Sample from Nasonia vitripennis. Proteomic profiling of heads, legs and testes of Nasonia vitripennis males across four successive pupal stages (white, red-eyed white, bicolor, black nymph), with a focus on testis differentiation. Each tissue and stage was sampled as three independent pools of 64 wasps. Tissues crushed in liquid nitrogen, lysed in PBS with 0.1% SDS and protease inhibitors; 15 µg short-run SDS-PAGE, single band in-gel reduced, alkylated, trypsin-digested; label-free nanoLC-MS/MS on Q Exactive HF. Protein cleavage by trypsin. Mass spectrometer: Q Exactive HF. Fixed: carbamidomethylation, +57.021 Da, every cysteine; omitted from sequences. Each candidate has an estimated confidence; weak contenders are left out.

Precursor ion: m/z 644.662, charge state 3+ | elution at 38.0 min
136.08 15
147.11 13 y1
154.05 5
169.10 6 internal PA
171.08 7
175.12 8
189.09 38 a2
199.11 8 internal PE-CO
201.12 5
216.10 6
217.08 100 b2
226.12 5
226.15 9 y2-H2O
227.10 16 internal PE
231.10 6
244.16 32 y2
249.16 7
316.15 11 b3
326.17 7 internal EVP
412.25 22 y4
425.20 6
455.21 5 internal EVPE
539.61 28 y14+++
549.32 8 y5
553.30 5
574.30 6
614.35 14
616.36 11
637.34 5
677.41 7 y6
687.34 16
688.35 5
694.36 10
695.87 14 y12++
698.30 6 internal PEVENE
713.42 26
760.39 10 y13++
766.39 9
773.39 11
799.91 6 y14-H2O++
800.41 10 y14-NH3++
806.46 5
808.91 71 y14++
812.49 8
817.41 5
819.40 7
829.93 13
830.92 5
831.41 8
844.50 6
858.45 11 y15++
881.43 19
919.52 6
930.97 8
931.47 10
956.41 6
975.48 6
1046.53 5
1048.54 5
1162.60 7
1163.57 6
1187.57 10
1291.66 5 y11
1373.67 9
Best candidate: SEVPEVENELEKHPAPK
Confidence: 99%
Modified residues: none
Intensity explained: 57%
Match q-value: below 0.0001
Protein match: Succinyl-CoA:3-ketoacid-coenzyme A transferase (A0A7M7LMG6)
Protein's organism: Nasonia vitripennis
Residues whose order the peaks leave open: S1-E2, E7-E11, P14-A15